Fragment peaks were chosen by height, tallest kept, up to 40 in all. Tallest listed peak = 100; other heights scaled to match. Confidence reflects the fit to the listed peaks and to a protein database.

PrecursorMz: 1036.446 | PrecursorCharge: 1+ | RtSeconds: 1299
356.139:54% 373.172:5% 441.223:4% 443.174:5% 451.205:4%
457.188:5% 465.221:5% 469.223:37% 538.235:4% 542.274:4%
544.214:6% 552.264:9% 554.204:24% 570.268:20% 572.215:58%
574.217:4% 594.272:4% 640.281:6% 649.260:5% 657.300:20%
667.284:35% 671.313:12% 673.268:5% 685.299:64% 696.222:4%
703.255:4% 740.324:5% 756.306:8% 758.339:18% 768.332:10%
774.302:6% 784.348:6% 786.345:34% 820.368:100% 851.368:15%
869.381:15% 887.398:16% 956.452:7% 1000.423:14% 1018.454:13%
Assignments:
820.368 → y7
685.299 → b6
572.215 → b5
356.139 → EPE internal
469.223 → PEEI internal
667.284 → b6-H2O
786.345 → b7
554.204 → b5-H2O
657.300 → a6
570.268 → PEEIT internal
887.398 → b8
869.381 → b8-H2O
671.313 → PEEITT internal
768.332 → b7-H2O
544.214 → a5
443.174 → b4
594.272 → y5
Candidate: SEPEEITTM, 99%
Molecular formula: C42H69N9O19S
Calculated mass: 1035.4430 Da
Bonds covered: 6 of 8
From protein: Cleavage and polyadenylation specificity factor subunit 3 (CPSF3, Q9UKF6)
Position in protein: 369-377
Taxon: Homo sapiens
Order taken from the database: S1-E2, P3-E4

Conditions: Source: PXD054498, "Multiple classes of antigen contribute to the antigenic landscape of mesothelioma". The biological material was derived from Homo sapiens. Sample details: material: pleural effusion cells; clinical group: epithelioid malignant pleural mesothelioma; extract: HLA class I peptides (W6/32 immunoprecipitation). The analysis was done without digesting the sample with a protease. For these measurements the instrument was Bruker Daltonics timsTOF series.